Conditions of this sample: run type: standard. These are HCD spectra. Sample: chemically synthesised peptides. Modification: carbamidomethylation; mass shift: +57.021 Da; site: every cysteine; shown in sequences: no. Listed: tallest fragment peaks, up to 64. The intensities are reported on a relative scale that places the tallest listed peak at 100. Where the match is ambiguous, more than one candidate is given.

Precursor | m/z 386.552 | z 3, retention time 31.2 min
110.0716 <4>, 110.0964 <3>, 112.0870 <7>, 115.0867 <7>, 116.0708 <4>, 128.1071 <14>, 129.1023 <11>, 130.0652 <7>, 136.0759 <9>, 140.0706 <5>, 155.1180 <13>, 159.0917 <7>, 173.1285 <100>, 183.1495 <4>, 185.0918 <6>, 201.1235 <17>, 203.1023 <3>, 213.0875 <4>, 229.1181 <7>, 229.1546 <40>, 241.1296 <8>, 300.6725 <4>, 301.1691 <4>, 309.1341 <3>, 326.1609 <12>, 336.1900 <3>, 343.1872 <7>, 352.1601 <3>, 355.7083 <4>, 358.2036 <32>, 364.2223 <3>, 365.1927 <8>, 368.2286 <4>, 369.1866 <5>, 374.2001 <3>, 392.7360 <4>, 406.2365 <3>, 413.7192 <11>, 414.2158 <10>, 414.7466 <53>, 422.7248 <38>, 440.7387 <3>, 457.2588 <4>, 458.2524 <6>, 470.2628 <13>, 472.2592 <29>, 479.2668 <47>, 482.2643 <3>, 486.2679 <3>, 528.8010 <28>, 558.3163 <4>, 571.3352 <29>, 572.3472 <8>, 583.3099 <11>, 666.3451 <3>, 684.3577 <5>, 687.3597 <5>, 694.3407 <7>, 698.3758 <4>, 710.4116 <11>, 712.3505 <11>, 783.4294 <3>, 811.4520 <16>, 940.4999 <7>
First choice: TVETRWRPL
Assignment confidence: near certain, 99%
Modifications: none | Share of listed intensity explained: 54% | Cleavages seen: 6 of 8 | Residues the ladder does not order: W6-R7, P8-L9
Interpreted peaks:
Imm-R-NH3 112.09
Imm-W 159.09
a2 173.13
b2 201.12
int(VE) 229.12
y2 229.15
int(RW) 343.19
y5-NH3^2 355.71
y5^2 364.22
y3-NH3 368.23
y6-NH3^2 406.24
y6^2 414.75
y7-H2O^2 470.26
y7^2 479.27
int(VETR) 486.27
y8^2 528.80
y4 571.34
y5-NH3 710.41
y6-NH3 811.45
y7-NH3 940.50